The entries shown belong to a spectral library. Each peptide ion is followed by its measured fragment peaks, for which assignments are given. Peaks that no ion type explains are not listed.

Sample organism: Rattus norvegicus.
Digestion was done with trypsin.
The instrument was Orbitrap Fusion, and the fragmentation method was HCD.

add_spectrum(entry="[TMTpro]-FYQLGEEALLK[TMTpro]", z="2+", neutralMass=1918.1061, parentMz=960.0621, peaks=[(120.081, 15, "F immonium"), (187.071, 11, "internal-GE"), (292.129, 9, "internal-YQ"), (305.215, 54, "intact tag"), (387.151, 8, "internal-GEEA"), (424.288, 54, "a1"), (451.320, 96, "y1"), (452.283, 100, "b1"), (564.405, 50, "y2"), (587.351, 20, "a2"), (615.347, 40, "b2"), (677.489, 25, "y3"), (715.410, 25, "a3"), (743.405, 75, "b3"), (748.526, 18, "y4"), (828.493, 12, "a4"), (856.490, 34, "b4"), (877.572, 10, "y5"), (913.510, 19, "b5"), (1042.552, 22, "b6"), (1063.630, 23, "y7"), (1171.596, 29, "b7"), (1176.712, 8, "y8"), (1242.629, 22, "b8"), (1355.712, 16, "b9")])
Confidence: almost certain, 99%

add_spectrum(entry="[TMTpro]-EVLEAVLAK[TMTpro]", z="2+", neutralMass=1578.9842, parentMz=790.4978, peaks=[(213.160, 2, "internal-VL"), (243.134, 3, "internal-LE"), (284.196, 2, "internal-AVL"), (300.155, 2, "internal-EAV"), (305.214, 36, "intact tag"), (314.170, 5, "internal-LEA"), (406.262, 18, "a1"), (413.239, 5, "internal-VLEA"), (434.256, 100, "b1"), (451.319, 60, "y1"), (505.330, 15, "a2"), (522.356, 51, "y2"), (533.325, 58, "b2"), (618.413, 6, "a3"), (635.440, 41, "y3"), (646.409, 40, "b3"), (734.509, 17, "y4"), (747.456, 7, "a4"), (775.451, 60, "b4"), (805.546, 18, "y5"), (818.493, 5, "a5"), (846.488, 79, "b5"), (916.577, 3, "y6-H2O"), (917.562, 6, "y6-NH3"), (927.547, 2, "b6-H2O"), (934.588, 8, "y6"), (945.556, 53, "b6"), (1047.672, 6, "y7"), (1058.640, 22, "b7"), (1129.676, 6, "b8"), (1146.740, 3, "y8")])
Confidence: almost certain, 99%

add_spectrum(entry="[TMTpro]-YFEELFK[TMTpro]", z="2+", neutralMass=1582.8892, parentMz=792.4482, peaks=[(120.081, 51, "F immonium"), (136.076, 22, "Y immonium"), (277.118, 10, "internal-FE"), (305.214, 85, "intact tag"), (406.160, 11, "internal-FEE"), (440.282, 49, "a1"), (451.320, 100, "y1"), (468.277, 78, "b1"), (587.350, 13, "a2"), (598.388, 40, "y2"), (615.345, 25, "b2"), (711.473, 21, "y3"), (716.393, 10, "a3"), (744.388, 42, "b3"), (840.515, 12, "y4"), (845.437, 12, "a4"), (873.431, 73, "b4"), (969.556, 7, "y5"), (986.514, 31, "b5"), (1116.625, 14, "y6"), (1133.581, 10, "b6")])
Confidence: almost certain, 99%

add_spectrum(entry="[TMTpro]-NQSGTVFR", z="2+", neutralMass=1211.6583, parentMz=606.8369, peaks=[(120.081, 41, "F immonium"), (157.108, 7, "y1-H2O"), (158.092, 39, "y1-NH3"), (175.119, 100, "y1"), (228.098, 9, "internal-SGT-H2O"), (246.108, 6, "internal-SGT"), (305.161, 39, "y2-NH3"), (305.214, 37, "intact tag"), (322.187, 22, "y2"), (391.262, 8, "a1"), (419.257, 34, "b1"), (421.256, 11, "y3"), (522.303, 6, "y4"), (547.316, 31, "b2"), (579.325, 19, "y5"), (634.347, 7, "b3"), (666.357, 16, "y6"), (691.369, 18, "b4"), (764.420, 8, "a5"), (774.406, 30, "b5-H2O"), (777.388, 10, "y7-NH3"), (792.417, 44, "b5"), (794.416, 12, "y7"), (863.490, 9, "a6"), (873.473, 9, "b6-H2O"), (891.485, 13, "b6")])
Confidence: almost certain, 99%

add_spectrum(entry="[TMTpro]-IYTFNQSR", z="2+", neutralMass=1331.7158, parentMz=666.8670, peaks=[(120.081, 51, "F immonium"), (136.076, 22, "Y immonium"), (158.093, 35, "y1-NH3"), (175.119, 78, "y1"), (245.125, 11, "y2-NH3"), (262.151, 12, "y2"), (305.215, 100, "intact tag"), (390.304, 33, "a1"), (418.299, 57, "b1"), (487.227, 18, "y4-NH3"), (504.253, 11, "y4"), (581.363, 19, "b2"), (634.297, 12, "y5-NH3"), (651.322, 15, "y5"), (664.399, 17, "b3-H2O"), (682.411, 38, "b3"), (752.367, 13, "y6"), (915.433, 26, "y7")])
Confidence: almost certain, 99%